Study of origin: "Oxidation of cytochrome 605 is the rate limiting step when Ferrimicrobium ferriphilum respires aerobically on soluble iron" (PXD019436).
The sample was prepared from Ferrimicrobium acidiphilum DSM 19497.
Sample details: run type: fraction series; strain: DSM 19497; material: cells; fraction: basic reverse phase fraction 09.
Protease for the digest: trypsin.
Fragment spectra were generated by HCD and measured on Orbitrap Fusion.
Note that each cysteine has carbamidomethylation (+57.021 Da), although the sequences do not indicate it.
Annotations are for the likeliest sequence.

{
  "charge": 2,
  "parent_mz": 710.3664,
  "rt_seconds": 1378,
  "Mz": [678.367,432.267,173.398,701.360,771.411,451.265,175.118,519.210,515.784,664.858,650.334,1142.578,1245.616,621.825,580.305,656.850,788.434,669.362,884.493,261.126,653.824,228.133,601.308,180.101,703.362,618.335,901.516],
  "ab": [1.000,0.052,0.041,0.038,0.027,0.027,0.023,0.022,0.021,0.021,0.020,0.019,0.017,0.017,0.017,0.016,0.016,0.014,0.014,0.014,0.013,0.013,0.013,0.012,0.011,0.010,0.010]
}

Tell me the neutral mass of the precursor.
1418.718 Da, found by subtracting 1.00728 from the m/z and multiplying the difference by 2.

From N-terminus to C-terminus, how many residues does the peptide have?
It contains 12 residues.

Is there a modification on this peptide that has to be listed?
Yes, the peptide has oxidation on M2.

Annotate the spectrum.
y1 +R: 175.12
y3 +TR: 432.27
y5 +AD: 618.34
y7 +GI: 788.43
y8 +I: 901.52
y8²⁺: 451.27
y9²⁺ +E: 515.78
y10²⁺ +E: 580.31
y11²⁺ +M(ox): 653.82
b2 +IM(ox): 261.13
b4 +EE: 519.21
b11: 1245.62
y5-NH3: 601.31
y7-NH3: 771.41
y8-NH3: 884.49
y10-NH3: 1142.58
y11-CH4SO²⁺: 621.83
prec-CH4SO²⁺: 678.37
prec-H2O²⁺: 701.36

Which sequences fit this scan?
1. IM(ox)EEIGIADTRR: firm

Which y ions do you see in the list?
y1, y3, y5, y7, y8, y9, y10 and y11.

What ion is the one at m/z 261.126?
Ion: b2. m/z: 261.126. Corresponds to the first 2 residues (IM), charge 1+.